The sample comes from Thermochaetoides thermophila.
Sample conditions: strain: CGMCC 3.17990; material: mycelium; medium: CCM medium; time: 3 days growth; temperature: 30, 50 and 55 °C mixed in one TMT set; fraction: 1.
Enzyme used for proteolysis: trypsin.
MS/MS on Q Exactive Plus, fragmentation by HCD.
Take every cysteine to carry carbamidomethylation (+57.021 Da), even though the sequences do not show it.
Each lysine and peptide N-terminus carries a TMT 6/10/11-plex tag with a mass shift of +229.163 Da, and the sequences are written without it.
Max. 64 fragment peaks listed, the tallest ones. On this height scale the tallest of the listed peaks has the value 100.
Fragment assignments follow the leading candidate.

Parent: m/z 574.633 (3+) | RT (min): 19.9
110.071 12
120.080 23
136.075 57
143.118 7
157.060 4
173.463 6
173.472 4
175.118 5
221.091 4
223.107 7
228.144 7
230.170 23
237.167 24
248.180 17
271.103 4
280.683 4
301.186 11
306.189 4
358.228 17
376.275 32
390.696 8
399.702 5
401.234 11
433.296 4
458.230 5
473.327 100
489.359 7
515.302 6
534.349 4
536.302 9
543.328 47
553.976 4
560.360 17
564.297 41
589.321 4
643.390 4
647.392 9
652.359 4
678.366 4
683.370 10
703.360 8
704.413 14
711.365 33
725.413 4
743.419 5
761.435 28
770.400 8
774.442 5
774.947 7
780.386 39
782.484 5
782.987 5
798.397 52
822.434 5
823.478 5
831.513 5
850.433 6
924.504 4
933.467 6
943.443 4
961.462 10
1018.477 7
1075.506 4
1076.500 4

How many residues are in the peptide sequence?
The peptide is 12 residues long.

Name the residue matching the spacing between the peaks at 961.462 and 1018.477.
The gap equals 57.015 and corresponds to glycine (G), which has a residue mass of 57.021.

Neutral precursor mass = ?
In daltons, 1720.877, from (m/z − 1.00728) × 3.

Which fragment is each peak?
y1 (376.275), y2 (473.327), y2²⁺ (237.167), y3 (560.360), y3²⁺ (280.683), y4 (647.392), y5 (704.413), y6 (761.435), y7 (924.504), b2 (401.234), b3 (564.297), b4 (711.365), b5 (798.397), b6 (961.462), b7 (1018.477), b8 (1075.506), y3-NH3 (543.328), y6-H2O (743.419), b5-H2O (780.386), b6-H2O (943.443), a3 (536.302), a4 (683.370), a5 (770.400), a6 (933.467), int(YG) (221.091), imm(F) (120.080), imm(Y) (136.075), intact tag (230.170)

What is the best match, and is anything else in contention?
GNYFSYGGSSPK
Confidence in the match: confident, 99%
Runners-up: none